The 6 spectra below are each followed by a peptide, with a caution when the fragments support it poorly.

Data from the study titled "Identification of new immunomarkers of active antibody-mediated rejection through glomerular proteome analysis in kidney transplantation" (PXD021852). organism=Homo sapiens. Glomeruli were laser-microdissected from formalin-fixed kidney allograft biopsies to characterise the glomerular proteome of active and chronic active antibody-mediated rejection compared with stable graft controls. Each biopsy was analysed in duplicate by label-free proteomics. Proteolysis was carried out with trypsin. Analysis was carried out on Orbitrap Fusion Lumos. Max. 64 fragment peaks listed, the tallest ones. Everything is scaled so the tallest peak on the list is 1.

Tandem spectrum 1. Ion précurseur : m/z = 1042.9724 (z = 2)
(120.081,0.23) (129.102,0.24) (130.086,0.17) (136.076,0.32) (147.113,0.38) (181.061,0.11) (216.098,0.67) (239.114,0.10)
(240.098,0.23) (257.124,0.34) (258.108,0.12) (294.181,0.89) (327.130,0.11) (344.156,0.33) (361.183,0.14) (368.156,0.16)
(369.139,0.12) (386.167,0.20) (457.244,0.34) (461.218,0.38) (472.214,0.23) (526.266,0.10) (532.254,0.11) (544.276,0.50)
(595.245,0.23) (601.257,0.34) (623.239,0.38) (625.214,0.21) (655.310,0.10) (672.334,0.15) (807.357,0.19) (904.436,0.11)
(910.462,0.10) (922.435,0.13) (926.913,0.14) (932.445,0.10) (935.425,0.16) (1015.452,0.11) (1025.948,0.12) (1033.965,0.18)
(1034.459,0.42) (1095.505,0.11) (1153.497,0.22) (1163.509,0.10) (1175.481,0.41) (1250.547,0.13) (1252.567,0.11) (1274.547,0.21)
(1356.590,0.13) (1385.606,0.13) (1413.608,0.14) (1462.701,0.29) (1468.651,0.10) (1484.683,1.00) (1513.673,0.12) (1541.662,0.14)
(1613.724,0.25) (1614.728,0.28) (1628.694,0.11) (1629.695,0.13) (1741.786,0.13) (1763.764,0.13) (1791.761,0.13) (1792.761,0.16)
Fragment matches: [(147.113, "y1"), (294.181, "y2"), (457.244, "y3"), (544.276, "y4"), (672.334, "y5"), (922.435, "y7"), (1153.497, "y9"), (1252.567, "y10"), (1462.701, "y12"), (1613.724, "y13"), (1741.786, "y14"), (935.425, "y15^2"), (216.098, "b2"), (344.156, "b3"), (472.214, "b4"), (623.239, "b5"), (932.445, "b8"), (1163.509, "b10"), (1250.547, "b11"), (1413.608, "b12"), (1541.662, "b13"), (1628.694, "b14"), (1791.761, "b15"), (129.102, "y1-H2O"), (130.086, "y1-NH3"), (526.266, "y4-H2O"), (655.310, "y5-NH3"), (926.913, "y15-NH3^2"), (327.130, "b3-NH3"), (595.245, "a5"), (1385.606, "a12"), (1513.673, "a13"), (1763.764, "a15"), (1033.965, "p-H2O^2"), (1034.459, "p-NH3^2"), (257.124, "int(QQ)"), (120.081, "imm(F)"), (136.076, "imm(Y)"), (1614.728, "y13 13C"), (1629.695, "b14 13C"), (1792.761, "b15 13C")]
Potential peptides:
1. SQQQEPLVC[+57.0215]ASYQSYFK plus a sodium ion in place of a proton (+21.982 Da), site not determined, 0.90

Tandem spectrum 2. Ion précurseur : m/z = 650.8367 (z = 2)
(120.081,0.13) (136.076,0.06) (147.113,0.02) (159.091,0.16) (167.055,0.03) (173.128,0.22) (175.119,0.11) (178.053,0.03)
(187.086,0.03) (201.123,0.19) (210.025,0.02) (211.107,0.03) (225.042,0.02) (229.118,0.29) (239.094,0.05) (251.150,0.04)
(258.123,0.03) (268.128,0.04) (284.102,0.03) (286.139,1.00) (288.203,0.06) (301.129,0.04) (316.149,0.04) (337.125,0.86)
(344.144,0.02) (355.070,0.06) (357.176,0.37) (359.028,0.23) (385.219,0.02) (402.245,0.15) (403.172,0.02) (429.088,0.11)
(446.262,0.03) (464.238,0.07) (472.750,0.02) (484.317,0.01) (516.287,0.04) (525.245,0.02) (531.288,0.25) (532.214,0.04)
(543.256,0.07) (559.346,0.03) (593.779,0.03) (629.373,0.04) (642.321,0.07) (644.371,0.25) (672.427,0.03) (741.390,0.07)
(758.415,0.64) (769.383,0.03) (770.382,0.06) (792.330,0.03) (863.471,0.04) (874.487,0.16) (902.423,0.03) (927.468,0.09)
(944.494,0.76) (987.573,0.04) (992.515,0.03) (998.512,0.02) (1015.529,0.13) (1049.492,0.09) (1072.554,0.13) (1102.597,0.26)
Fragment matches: [(175.119, "y1"), (288.203, "y2"), (402.245, "y3"), (531.288, "y4"), (644.371, "y5"), (758.415, "y6"), (944.494, "y7"), (472.750, "y7^2"), (1015.529, "y8"), (1072.554, "y9"), (229.118, "b2"), (286.139, "b3"), (357.176, "b4"), (543.256, "b5"), (770.382, "b7"), (385.219, "y3-NH3"), (741.390, "y6-NH3"), (927.468, "y7-NH3"), (464.238, "y7-NH3^2"), (998.512, "y8-NH3"), (211.107, "b2-H2O"), (268.128, "b3-H2O"), (525.245, "b5-H2O"), (201.123, "a2"), (642.321, "p-NH3^2"), (258.123, "int(AW)"), (301.129, "int(WN)"), (159.091, "imm(W)")]
Potential peptides:
1. [+27.9949]-SLGAWNLENLR, 0.75
2. S[+27.9949]LGAWNLENLR, 0.15

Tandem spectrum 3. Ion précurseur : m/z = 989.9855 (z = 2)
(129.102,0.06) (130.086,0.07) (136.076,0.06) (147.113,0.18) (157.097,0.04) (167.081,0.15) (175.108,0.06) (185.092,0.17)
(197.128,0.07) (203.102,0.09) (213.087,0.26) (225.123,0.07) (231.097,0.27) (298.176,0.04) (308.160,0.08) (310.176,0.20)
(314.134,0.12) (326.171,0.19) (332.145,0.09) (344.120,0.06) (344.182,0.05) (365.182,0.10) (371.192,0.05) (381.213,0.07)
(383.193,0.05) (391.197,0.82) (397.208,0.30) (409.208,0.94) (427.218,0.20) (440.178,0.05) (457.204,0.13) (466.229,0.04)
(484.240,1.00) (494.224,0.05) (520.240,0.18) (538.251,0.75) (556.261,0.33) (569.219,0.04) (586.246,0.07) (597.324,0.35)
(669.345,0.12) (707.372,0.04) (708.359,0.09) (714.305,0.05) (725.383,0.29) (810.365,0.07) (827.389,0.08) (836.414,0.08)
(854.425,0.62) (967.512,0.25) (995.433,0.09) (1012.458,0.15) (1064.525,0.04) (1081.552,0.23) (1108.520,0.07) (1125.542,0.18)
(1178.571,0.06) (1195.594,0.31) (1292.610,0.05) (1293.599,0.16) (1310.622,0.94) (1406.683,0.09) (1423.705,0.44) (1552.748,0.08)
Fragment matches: [(147.113, "y1"), (310.176, "y2"), (397.208, "y3"), (484.240, "y4"), (597.324, "y5"), (725.383, "y6"), (854.425, "y7"), (967.512, "y8"), (1081.552, "y9"), (1195.594, "y10"), (1310.622, "y11"), (1423.705, "y12"), (1552.748, "y13"), (326.171, "b3"), (427.218, "b4"), (556.261, "b5"), (669.345, "b6"), (1012.458, "b9"), (1125.542, "b10"), (129.102, "y1-H2O"), (130.086, "y1-NH3"), (466.229, "y4-H2O"), (707.372, "y6-H2O"), (708.359, "y6-NH3"), (836.414, "y7-H2O"), (1064.525, "y9-NH3"), (1178.571, "y10-NH3"), (1292.610, "y11-H2O"), (1293.599, "y11-NH3"), (1406.683, "y12-NH3"), (225.123, "b2-H2O"), (308.160, "b3-H2O"), (409.208, "b4-H2O"), (538.251, "b5-H2O"), (995.433, "b9-NH3"), (1108.520, "b10-NH3"), (298.176, "a3"), (157.097, "int(T[-18.0106]T-CO)"), (167.081, "int(T[-18.0106]T-H2O)"), (185.092, "int(T[-18.0106]T)"), (197.128, "int(LT[-18.0106])"), (203.102, "int(TE-CO)"), (213.087, "int(TE-H2O)"), (231.097, "int(TE)"), (314.134, "int(T[-18.0106]TE)"), (344.120, "int(DNN)"), (344.182, "int(TEI)"), (371.192, "int(IEQ)"), (457.204, "int(IDNN)"), (136.076, "imm(Y)")]
Potential peptides:
1. ELT[-18.0106]TEIDNNIEQISSYK, 0.35
2. ELTT[-18.0106]EIDNNIEQISSYK, 0.30
3. E[-18.0106]LTTEIDNNIEQISSYK, 0.25

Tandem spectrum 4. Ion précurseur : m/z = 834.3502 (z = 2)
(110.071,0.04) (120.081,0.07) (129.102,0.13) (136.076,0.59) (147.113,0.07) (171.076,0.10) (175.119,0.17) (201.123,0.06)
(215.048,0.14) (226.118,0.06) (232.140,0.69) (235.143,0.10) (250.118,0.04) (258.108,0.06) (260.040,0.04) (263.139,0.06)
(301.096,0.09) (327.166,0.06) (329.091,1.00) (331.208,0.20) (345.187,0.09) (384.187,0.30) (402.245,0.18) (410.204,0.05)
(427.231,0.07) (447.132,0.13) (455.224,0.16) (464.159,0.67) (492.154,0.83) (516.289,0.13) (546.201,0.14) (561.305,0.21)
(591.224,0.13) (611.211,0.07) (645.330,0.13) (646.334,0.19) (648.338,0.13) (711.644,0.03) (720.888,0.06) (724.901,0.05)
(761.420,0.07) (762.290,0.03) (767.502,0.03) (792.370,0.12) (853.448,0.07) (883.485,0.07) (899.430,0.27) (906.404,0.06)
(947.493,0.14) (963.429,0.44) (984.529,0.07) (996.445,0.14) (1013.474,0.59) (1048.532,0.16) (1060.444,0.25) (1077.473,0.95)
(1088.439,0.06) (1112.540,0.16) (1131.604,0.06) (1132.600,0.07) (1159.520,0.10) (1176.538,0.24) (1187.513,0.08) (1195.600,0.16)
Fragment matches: [(175.119, "y1"), (232.140, "y2"), (331.208, "y3"), (402.245, "y4"), (516.289, "y5"), (645.330, "y6"), (792.370, "y7"), (906.404, "y8"), (963.429, "y9"), (1077.473, "y10"), (1176.538, "y11"), (215.048, "b2"), (329.091, "b3"), (492.154, "b4"), (591.224, "b5"), (762.290, "b7"), (899.430, "y9-CH4SO"), (1013.474, "y10-CH4SO"), (1060.444, "y10-NH3"), (1112.540, "y11-CH4SO"), (1159.520, "y11-NH3"), (301.096, "a3"), (464.159, "a4"), (235.143, "int(YV-CO)"), (263.139, "int(YV)"), (136.076, "imm(Y)")]
Potential peptides:
1. C[+39.9949]ANYVNGNM[+15.9949]ENAVGR, 0.75

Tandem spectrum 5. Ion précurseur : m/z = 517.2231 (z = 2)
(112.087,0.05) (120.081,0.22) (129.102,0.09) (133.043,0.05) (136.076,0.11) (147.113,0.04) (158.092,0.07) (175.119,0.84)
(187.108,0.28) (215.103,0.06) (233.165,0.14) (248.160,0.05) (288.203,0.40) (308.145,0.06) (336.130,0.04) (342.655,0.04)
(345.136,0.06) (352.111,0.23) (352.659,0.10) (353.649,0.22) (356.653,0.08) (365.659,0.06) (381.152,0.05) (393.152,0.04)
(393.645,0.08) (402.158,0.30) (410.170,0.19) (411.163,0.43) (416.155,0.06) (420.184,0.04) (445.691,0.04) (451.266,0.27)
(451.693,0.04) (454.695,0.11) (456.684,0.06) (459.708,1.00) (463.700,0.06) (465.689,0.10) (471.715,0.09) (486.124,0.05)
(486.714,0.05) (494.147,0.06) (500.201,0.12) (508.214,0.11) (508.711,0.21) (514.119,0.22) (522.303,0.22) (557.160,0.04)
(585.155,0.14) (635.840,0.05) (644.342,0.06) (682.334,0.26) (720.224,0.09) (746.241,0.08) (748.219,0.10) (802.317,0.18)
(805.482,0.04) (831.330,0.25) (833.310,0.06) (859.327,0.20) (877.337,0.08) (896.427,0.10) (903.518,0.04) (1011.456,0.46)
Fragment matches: [(175.119, "y1"), (288.203, "y2"), (451.266, "y3"), (522.303, "y4"), (682.334, "y5"), (459.708, "y7^2"), (215.103, "b2"), (352.111, "b3"), (746.241, "b6"), (859.327, "b7"), (158.092, "y1-NH3"), (802.317, "y6-NH3"), (187.108, "a2"), (831.330, "a7"), (508.214, "p-H2O^2"), (508.711, "p-NH3^2"), (112.087, "imm(R-NH3)"), (133.043, "imm(C(cam))"), (136.076, "imm(Y)")]
Potential peptides:
1. DVDC[+57.0215]AYLR + a sodium ion in place of a proton (+21.982 Da) (site open), 0.90

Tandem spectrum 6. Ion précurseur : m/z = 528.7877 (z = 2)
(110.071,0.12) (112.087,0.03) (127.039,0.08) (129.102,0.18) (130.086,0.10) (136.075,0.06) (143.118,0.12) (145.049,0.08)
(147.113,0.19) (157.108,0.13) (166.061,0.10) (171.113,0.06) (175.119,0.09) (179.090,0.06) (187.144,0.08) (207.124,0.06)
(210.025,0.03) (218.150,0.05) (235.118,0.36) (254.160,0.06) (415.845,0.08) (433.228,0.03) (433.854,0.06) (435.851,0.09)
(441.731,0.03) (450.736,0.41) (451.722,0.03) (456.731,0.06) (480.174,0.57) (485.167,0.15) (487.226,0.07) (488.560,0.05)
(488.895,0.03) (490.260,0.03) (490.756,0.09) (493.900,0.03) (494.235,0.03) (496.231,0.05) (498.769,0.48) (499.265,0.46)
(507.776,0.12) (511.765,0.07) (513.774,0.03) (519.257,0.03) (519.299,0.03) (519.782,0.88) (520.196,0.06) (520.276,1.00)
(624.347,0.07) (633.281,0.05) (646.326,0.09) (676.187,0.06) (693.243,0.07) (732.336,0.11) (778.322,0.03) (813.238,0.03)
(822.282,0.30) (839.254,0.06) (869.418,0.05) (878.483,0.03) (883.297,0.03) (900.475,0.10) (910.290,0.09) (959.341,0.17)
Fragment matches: nothing assigned
Potential peptides: unidentified